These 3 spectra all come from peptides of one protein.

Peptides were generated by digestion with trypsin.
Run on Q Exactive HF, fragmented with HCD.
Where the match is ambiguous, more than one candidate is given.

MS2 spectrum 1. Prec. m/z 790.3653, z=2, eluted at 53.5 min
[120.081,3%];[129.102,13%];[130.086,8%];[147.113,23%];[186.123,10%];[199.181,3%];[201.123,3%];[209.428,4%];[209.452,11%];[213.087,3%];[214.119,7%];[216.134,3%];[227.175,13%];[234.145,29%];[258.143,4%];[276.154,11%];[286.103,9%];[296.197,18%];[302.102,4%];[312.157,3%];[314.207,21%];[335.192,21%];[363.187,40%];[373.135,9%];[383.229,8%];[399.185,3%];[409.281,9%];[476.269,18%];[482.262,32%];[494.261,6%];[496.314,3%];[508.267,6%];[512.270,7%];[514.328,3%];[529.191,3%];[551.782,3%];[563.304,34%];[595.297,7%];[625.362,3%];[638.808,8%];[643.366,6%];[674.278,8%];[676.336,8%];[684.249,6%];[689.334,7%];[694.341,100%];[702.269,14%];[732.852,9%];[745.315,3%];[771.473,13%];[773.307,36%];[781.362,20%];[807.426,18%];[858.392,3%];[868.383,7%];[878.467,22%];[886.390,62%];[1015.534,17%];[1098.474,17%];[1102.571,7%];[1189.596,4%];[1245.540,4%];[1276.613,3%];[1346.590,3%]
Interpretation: DSTSSSHAIPDFTSK
Confidence: almost certain, 99%
Ions assigned:
* 147.113 = y1
* 234.145 = y2
* 335.192 = y3
* 482.262 = y4
* 694.341 = y6
* 807.426 = y7
* 878.467 = y8
* 1015.534 = y9
* 508.267 = y9^2
* 551.782 = y10^2
* 1189.596 = y11
* 595.297 = y11^2
* 1276.613 = y12
* 638.808 = y12^2
* 689.334 = y13^2
* 732.852 = y14^2
* 702.269 = b7
* 773.307 = b8
* 886.390 = b9
* 1098.474 = b11
* 1245.540 = b12
* 1346.590 = b13
* 129.102 = y1-H2O
* 130.086 = y1-NH3
* 216.134 = y2-H2O
* 676.336 = y6-H2O
* 286.103 = b3-H2O
* 373.135 = b4-H2O
* 868.383 = b9-H2O
* 674.278 = a7
* 745.315 = a8
* 858.392 = a9
* 781.362 = parent-H2O^2
* 213.087 = PD internal
* 120.081 = imm(F)

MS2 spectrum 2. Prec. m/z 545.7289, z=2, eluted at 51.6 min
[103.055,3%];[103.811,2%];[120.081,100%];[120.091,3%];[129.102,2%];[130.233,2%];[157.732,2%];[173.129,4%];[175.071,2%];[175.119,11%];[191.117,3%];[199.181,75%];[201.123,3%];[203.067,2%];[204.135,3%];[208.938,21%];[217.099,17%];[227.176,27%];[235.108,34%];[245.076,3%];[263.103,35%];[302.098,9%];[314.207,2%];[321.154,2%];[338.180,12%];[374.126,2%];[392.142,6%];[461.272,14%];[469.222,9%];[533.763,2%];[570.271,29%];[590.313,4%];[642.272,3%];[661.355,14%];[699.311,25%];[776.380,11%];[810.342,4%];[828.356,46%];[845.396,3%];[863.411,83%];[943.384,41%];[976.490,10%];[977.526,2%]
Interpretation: FDEETMYR
Confidence: almost certain, 99%
Ions assigned:
* 175.119 = y1
* 338.180 = y2
* 469.222 = y3
* 570.271 = y4
* 699.311 = y5
* 828.356 = y6
* 943.384 = y7
* 263.103 = b2
* 392.142 = b3
* 321.154 = y2-NH3
* 810.342 = y6-H2O
* 235.108 = a2
* 245.076 = DE internal
* 120.081 = imm(F)
Probable second peptide in the scan: LLSDAEGSLGK, charge 2, m/z 545.29; its peaks: y2 204.135, b2 227.176, b3 314.207, y5 461.272, y6 590.313, y7 661.355, y8 776.380, y9 863.411, y10 976.490

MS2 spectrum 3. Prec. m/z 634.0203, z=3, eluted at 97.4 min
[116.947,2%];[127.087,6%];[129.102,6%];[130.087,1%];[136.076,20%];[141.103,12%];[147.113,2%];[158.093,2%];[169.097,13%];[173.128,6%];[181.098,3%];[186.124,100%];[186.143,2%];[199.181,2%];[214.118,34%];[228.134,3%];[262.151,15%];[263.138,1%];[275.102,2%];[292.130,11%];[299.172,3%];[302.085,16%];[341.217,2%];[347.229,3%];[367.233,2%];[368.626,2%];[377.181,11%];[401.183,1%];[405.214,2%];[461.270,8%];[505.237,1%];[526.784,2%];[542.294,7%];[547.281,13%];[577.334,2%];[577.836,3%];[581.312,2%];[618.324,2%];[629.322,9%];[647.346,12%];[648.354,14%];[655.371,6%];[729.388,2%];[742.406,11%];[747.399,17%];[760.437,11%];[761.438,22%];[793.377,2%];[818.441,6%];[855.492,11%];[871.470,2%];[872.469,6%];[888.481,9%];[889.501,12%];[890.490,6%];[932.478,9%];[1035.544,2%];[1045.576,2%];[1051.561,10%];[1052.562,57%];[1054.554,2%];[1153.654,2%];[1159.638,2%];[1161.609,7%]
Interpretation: TVKDNAILLNAISGLDSR
Confidence: almost certain, 99%
Ions assigned:
* 262.151 = y2
* 377.181 = y3
* 547.281 = y5
* 747.399 = y7
* 818.441 = y8
* 932.478 = y9
* 1045.576 = y10
* 629.322 = b6
* 742.406 = b7
* 855.492 = b8
* 1153.654 = b11
* 577.334 = b11^2
* 158.093 = y1-NH3
* 729.388 = y7-H2O
* 173.128 = a2
* 299.172 = NAI internal
* 341.217 = LLN internal

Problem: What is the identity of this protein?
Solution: Glutamyl-tRNA(Gln) amidotransferase subunit A (gatA, A0A3Q8C8M1, Liquorilactobacillus hordei).

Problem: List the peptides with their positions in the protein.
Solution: TVKDNAILLNAISGLDSR (217-234), DSTSSSHAIPDFTSK (235-249), FDEETMYR (458-465).

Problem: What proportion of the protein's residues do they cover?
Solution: In residues: 41 of 487, or 8%.